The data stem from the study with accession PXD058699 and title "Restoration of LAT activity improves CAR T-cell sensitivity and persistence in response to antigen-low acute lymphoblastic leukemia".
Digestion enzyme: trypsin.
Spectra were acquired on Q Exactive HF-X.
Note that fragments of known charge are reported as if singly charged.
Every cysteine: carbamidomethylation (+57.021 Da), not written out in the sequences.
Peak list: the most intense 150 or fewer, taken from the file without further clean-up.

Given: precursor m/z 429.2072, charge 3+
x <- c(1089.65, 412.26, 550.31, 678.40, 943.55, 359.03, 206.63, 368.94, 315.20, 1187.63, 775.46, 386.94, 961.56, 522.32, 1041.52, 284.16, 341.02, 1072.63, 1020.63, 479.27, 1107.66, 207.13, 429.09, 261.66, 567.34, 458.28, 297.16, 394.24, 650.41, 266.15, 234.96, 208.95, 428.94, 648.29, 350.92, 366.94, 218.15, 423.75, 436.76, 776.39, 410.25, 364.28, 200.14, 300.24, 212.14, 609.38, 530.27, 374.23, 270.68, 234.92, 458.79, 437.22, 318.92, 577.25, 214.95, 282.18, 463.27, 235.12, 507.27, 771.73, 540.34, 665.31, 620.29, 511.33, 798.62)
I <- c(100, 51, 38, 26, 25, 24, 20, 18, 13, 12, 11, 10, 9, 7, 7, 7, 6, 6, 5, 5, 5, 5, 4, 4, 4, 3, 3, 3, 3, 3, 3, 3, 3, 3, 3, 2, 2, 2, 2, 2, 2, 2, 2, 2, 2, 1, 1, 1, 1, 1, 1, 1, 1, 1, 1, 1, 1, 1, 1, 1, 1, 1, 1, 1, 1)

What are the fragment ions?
[(412.26, "y4"), (206.63, "y4(2+)"), (315.20, "y3"), (1041.52, "b10-H3PO4"), (1020.63, "y10-H3PO4"), (207.13, "y4(2+) iso1"), (297.16, "b3-H3PO4"), (394.24, "y4-H2O"), (266.15, "internal PPA"), (648.29, "b6-H3PO4"), (218.15, "y2"), (776.39, "b7-H3PO4"), (410.25, "b4-H3PO4"), (200.14, "y2-H2O"), (270.68, "y5(2+)"), (437.22, "b8-H3PO4(2+)"), (577.25, "b5-H3PO4")]

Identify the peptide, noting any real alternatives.
S(+79.97)ARLS(+79.97)AKPPAK, confident

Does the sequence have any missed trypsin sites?
Total missed: 1 (after R3).

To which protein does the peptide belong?
Non-histone chromosomal protein HMG-14 (HMGN1, P05114), residues 21 to 31.

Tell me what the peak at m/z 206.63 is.
What appears at m/z 206.63 is y4(2+), namely the last 4 residues (PPAK), charge 2+.

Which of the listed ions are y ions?
y2, y3, y4 and y5.